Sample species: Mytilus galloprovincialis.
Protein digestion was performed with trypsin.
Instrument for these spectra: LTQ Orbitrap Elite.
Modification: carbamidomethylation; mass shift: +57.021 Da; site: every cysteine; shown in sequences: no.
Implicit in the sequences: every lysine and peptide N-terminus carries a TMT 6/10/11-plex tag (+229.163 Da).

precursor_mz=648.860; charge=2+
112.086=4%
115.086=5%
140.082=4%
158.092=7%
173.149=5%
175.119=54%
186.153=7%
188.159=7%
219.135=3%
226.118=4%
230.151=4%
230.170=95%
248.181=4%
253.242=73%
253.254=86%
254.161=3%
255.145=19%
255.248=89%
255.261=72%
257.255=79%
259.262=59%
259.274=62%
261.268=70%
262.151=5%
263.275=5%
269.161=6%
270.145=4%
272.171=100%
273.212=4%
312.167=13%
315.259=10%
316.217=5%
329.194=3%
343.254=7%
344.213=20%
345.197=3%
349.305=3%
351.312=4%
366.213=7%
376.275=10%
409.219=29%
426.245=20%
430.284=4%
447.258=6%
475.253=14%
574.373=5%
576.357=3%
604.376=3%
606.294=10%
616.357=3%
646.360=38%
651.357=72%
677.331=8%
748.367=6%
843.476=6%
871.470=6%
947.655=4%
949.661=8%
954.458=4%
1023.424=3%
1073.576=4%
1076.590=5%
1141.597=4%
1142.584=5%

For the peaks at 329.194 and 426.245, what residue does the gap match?
The interval measures 97.051 and matches proline (P), residue mass 97.053.

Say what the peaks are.
mz,ion
175.119,y1
329.194,y3
426.245,y4
651.357,y6
954.458,y9
343.254,b1
430.284,b2
646.360,b4
871.470,b6
158.092,y1-NH3
312.167,y3-NH3
409.219,y4-NH3
748.367,y7-H2O
315.259,a1
843.476,a6
112.086,immonium R-NH3
230.170,cleaved tag

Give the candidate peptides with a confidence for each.
ISTDPQPPGR, probability 0.90; or ISTDPQPGPR, probability 0.05

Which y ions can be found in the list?
y1, y3, y4, y6 and y9.

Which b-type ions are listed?
b1, b2, b4 and b6.

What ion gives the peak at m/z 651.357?
The identity of the m/z 651.357 peak is y6: the last 6 residues (PQPPGR), charge 1+.

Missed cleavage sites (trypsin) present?
None.